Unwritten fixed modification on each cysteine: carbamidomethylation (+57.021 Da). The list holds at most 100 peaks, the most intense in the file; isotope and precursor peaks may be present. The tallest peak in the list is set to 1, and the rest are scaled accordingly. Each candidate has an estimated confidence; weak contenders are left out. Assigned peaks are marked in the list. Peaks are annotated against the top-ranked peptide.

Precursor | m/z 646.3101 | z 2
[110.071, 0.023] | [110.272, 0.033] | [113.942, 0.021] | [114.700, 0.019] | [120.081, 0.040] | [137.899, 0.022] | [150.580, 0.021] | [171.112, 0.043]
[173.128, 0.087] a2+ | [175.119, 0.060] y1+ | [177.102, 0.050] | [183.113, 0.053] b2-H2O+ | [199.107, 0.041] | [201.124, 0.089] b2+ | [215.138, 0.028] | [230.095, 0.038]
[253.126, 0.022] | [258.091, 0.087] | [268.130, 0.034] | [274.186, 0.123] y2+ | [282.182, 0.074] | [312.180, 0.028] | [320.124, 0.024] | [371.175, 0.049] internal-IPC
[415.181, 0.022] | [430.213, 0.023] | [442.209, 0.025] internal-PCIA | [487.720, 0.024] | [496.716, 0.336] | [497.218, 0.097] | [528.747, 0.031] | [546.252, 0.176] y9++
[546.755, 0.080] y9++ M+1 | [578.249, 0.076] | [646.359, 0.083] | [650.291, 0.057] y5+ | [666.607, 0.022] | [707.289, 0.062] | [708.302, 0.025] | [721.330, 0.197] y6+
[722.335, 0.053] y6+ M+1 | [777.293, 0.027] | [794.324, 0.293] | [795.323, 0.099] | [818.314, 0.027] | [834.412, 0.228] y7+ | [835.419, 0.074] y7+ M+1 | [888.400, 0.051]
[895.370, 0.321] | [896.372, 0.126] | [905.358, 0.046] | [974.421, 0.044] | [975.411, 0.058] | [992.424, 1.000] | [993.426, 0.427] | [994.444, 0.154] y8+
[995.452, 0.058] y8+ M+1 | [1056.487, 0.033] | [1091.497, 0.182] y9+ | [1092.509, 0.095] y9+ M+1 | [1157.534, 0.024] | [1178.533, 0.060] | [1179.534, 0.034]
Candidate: SIPCIACTDVR
Certainty: 0.98
Elemental formula: C52H90N16O18S2
Share of listed intensity explained: 31%
Bonds covered: 7 of 10
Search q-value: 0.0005
Order taken from the database: S1-I2, C7-D9

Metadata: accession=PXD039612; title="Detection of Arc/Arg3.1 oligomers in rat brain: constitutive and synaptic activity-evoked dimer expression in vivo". This one is from Rattus norvegicus. The peptides result from digestion with trypsin. Data were collected with HCD fragmentation on Orbitrap Exploris 480.